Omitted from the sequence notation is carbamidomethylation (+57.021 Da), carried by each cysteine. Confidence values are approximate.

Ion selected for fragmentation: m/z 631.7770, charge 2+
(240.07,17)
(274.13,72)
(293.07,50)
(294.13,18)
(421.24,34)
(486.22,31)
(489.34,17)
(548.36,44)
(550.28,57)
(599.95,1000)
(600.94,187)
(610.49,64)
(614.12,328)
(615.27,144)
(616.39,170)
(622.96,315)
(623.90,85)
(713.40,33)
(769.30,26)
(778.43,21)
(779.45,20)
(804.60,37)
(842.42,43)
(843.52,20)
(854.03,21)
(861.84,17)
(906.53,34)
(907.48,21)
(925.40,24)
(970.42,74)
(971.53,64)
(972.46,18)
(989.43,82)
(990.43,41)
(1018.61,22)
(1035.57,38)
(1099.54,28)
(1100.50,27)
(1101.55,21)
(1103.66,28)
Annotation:
- y2, 274.13
- b2, 293.07
- b3, 421.24
- parent-H2O^2, 622.96
- y7, 970.42
- b7, 989.43
- b7+i, 990.43
- y8, 1099.54
Peptide candidates:
1. [Delta:H(2)C(2)]-HEQEYM[Oxidation]EVR (prob. 85%)
2. anything else (prob. 15%)
Modifications: an acetaldehyde adduct on the N-terminus and oxidation on M6
Monoisotopic mass: 1261.5397 Da
Explained intensity: 21%
Precursor neutral mass: 1261.539 Da
Order not shown by the fragments: E4-E7, V8-R9

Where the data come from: The biological source of the sample is Homo sapiens. Sample conditions: strain: MCF-7; material: cells; extract: immunoprecipitate, in-gel trypsin digest. Enzyme used for proteolysis: trypsin. Fragment m/z values are accurate only to about 0.5.